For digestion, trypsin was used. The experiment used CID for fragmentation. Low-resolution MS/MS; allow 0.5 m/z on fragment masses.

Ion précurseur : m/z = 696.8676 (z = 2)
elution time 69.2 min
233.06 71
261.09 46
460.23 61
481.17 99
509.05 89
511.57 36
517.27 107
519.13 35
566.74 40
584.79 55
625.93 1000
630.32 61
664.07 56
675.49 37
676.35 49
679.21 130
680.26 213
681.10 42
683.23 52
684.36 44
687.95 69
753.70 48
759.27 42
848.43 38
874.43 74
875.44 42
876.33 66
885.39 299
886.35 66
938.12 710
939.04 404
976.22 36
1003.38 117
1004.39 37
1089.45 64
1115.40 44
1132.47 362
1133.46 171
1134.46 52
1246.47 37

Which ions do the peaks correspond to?
460.23 (y4), 517.27 (y5), 630.32 (y6), 759.27 (y7), 874.43 (y8), 1003.38 (y9), 1132.47 (y10), 566.74 (y10(2+)), 261.09 (b2), 519.13 (b4), 876.33 (b7), 1246.47 (b11), 233.06 (a2), 848.43 (a7), 687.95 (precursor-18(2+)), 875.44 (y8 M+1), 1004.39 (y9 M+1)

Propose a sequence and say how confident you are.
  FIEEDELGSILK, probability 0.99

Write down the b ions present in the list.
b2, b4, b7 and b11.